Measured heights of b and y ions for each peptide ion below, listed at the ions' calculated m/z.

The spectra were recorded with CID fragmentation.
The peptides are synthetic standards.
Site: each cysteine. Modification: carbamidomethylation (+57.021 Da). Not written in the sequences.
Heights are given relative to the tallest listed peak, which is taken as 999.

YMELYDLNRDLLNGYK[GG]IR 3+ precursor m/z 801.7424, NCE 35
288.203 60 y2
295.111 100 b2
347.206 50 y4^2
375.716 70 y5^2
424.154 210 b3
432.738 40 y6^2
489.280 80 y7^2
530.341 180 y3
537.238 210 b4
545.822 110 y8^2
603.336 80 y9^2
657.295 290 b10^2
681.386 120 y10^2
693.404 230 y4
700.301 270 b5
713.837 290 b11^2
738.408 450 y11^2
750.426 490 y5
770.379 480 b12^2
794.950 80 y12^2
815.328 120 b6
827.401 130 b13^2
852.463 360 y13^2
855.911 70 b14^2
864.469 589 y6
928.412 160 b7
933.995 999 y14^2
937.443 30 b15^2
977.553 210 y7
990.537 460 y15^2
1042.455 60 b8
1055.058 350 y16^2
1058.512 170 b16^2
1090.637 80 y8
1115.054 190 b17^2
1120.578 170 y17^2
1198.556 80 b9
1205.664 70 y9
1313.583 50 b10
1361.765 40 y10
1426.667 70 b11
1539.751 70 b12
1653.794 20 b13

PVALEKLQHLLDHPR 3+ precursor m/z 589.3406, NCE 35
175.119 10 y1
197.128 60 b2
268.166 80 b3
272.172 30 y2
375.716 10 y6^2
381.250 20 b4
409.231 300 y3
444.246 50 y7^2
508.798 70 b9^2
510.292 50 b5
524.258 240 y4
564.817 40 y9^2
565.340 130 b10^2
621.882 50 b11^2
628.865 70 y10^2
637.342 170 y5
638.387 60 b6
679.396 260 b12^2
693.386 70 y11^2
747.925 30 b13^2
750.426 280 y6
751.471 70 b7
785.447 999 y13^2
796.451 10 b14^2
834.981 150 y14^2
879.530 20 b8
887.485 30 y7
1016.589 10 b9

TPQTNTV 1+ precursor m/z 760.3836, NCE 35
327.166 150 b3
428.214 410 b4
434.225 50 y4
542.257 490 b5
562.283 170 y5
643.305 999 b6
659.336 160 y6

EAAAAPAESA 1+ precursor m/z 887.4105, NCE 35
306.130 20 y3
414.198 30 b5
474.219 999 y5
511.251 30 b6
545.257 220 y6
582.288 70 b7
616.294 70 y7
687.331 70 y8
711.331 370 b8
798.363 589 b9

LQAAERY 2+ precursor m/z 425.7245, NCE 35
182.081 50 y1
242.150 420 b2
313.187 110 b3
335.188 40 b6^2
338.182 30 y2
369.182 60 y6^2
384.224 30 b4
467.225 50 y3
513.267 20 b5
538.262 170 y4
609.299 999 y5
669.368 40 b6
737.358 20 y6

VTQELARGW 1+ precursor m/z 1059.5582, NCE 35
418.220 25 y3
458.225 76 b4
489.257 25 y4
571.309 63 b5
602.341 544 y5
642.346 139 b6
731.383 76 y6
798.447 999 b7
855.468 240 b8
859.442 51 y7
960.490 63 y8

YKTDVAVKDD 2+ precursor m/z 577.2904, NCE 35
249.072 60 y2
274.140 10 y5^2
292.166 360 b2
377.167 400 y3
393.213 60 b3
453.258 30 b8^2
476.235 130 y4
495.759 180 y9^2
508.240 200 b4
510.772 480 b9^2
547.272 300 y5
607.309 140 b5
646.341 260 y6
678.346 110 b6
761.368 160 y7
777.414 480 b7
862.415 999 y8
905.509 150 b8